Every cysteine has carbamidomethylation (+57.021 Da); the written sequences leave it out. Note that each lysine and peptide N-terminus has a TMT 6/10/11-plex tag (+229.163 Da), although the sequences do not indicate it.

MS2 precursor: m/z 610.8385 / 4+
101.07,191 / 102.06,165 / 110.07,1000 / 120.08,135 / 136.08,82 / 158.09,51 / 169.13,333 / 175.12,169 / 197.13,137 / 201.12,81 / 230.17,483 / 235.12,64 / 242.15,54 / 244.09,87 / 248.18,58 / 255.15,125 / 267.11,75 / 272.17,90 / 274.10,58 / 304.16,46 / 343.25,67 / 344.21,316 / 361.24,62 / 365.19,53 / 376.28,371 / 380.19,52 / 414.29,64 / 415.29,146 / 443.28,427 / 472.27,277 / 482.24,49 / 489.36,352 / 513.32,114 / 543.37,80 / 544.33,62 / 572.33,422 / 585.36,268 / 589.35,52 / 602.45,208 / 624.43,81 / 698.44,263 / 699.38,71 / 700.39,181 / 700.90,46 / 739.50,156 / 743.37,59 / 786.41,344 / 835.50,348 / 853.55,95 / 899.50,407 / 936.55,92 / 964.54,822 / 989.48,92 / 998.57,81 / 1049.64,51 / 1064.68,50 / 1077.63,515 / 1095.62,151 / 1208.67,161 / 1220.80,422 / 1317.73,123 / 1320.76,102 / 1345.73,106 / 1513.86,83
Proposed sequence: NQLIHELMHPVLSGELQPR - 99%
Elemental formula: C105[13C]4H179N30[15N]O30S | Calculated mass: 2439.3259 Da | Precursor error: -0.4 ppm
Peaks accounted for: {"imm Q": 101.07, "imm E": 102.06, "imm H": 110.07, "y1-NH3": 158.09, "internal PV-CO": 169.13, "y1": 175.12, "internal PV": 197.13, "internal LS": 201.12, "intact tag": 230.17, "internal HP": 235.12, "internal QL": 242.15, "y2-NH3": 255.15, "internal HE": 267.11, "y2": 272.17, "internal SGE": 274.10, "b1": 344.21, "internal IHE": 380.19, "b2": 472.27, "y4": 513.32, "b3": 585.36, "b4": 698.44, "y6": 699.38, "y7": 786.41, "b5": 835.50, "y8": 899.50, "a6": 936.55, "b6": 964.54, "y9": 998.57, "a7": 1049.64, "b7": 1077.63, "y10": 1095.62, "b8": 1208.67, "a9": 1317.73, "b9": 1345.73}

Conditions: The sample comes from Homo sapiens. Conditions of this sample: strain: iPSC line with NKX2-1 GFP and SFTPC tdTomato reporters; material: iPSC-derived alveolar epithelial type 2 cells; genotype: doxycycline-inducible KRAS G12D in AAVS1; extract: whole proteome; tmt mix: doxycycline vs vehicle. Digest: trypsin. Run on Q Exactive HF-X. These are deconvoluted peaks, so an ion of higher charge, the precursor included, can appear at its 1+ m/z.